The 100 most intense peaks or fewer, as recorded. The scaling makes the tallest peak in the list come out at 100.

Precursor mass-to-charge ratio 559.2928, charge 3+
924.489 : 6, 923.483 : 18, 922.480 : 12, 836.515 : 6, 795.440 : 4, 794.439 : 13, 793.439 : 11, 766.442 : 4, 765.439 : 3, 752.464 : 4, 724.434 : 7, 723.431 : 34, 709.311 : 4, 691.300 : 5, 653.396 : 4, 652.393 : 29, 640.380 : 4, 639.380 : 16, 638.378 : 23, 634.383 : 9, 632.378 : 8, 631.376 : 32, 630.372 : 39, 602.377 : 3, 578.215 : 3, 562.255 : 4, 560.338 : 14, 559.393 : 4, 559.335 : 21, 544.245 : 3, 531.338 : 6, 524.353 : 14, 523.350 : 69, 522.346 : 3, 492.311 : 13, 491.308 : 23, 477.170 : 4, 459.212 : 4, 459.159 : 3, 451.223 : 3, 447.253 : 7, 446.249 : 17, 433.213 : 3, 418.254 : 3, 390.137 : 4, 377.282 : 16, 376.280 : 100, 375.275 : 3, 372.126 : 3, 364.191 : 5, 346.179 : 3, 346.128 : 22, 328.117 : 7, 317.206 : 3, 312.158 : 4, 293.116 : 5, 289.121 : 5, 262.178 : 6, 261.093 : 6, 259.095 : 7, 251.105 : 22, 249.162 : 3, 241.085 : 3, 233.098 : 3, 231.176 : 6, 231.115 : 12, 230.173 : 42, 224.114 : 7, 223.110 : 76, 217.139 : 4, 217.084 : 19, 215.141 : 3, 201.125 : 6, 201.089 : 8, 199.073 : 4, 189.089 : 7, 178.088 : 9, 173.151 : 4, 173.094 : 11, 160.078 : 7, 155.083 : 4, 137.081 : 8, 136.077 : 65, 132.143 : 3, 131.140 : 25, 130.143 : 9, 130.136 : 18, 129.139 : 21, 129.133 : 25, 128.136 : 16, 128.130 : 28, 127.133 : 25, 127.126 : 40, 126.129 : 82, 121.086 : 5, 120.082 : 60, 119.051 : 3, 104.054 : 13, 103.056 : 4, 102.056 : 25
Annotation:
mz,ion
376.280,y1+ +K[+229.1629]
523.350,y2+ +F
262.178,y2++
652.393,y3+ +E
723.431,y4+ +A
836.515,y5+ +I
251.105,b2+ +SY
364.191,b3+ +L
451.223,b4+ +S
709.311,b6+ +EE
634.383,y3-H2O+
233.098,b2-H2O+
346.179,b3-H2O+
433.213,b4-H2O+
562.255,b5-H2O+
691.300,b6-H2O+
223.110,a2+
173.094,int. AE-CO
189.089,int. SE-CO
199.073,int. SE-H2O
201.089,int. AE
201.125,int. LS
217.084,int. SE
241.085,int. EE-H2O
259.095,int. EE
261.093,int. EM
328.117,int. SEE-H2O
346.128,int. SEE
372.126,int. EEM-H2O
390.137,int. EEM
459.212,int. LSEE
477.170,int. SEEM
102.056,imm E
104.054,imm M
120.082,imm F
136.077,imm Y
230.173,tag ion
126.129,reporter ion
127.126,reporter ion
127.133,reporter ion
128.130,reporter ion
128.136,reporter ion
129.133,reporter ion
129.139,reporter ion
130.136,reporter ion
130.143,reporter ion
131.140,reporter ion
121.086,imm F isotope
132.143,reporter ion isotope
137.081,imm Y isotope
224.114,a2+ isotope
231.176,tag ion isotope
377.282,y1+ isotope
524.353,y2+ isotope
653.396,y3+ isotope
724.434,y4+ isotope
Interpretation: SYLSEEMIAEFK[+229.1629] (confidence 99%)
Molecular formula: C73[13C]4H119N14[15N]O24S; Theoretical neutral mass: 1674.8378 Da; Share of listed intensity explained: 73%; Neutral mass: 1674.857 Da; Stretches of unproven order: S1-Y2

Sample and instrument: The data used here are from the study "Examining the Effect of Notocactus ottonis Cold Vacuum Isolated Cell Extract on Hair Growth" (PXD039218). Sample conditions: organism: Mus musculus; material: skin; treatment: vehicle (propylene glycol, ethanol, water); time: 1 week; fraction: 4. Peptides were produced with trypsin as the protease. Instrument and fragmentation method: Q Exactive, HCD.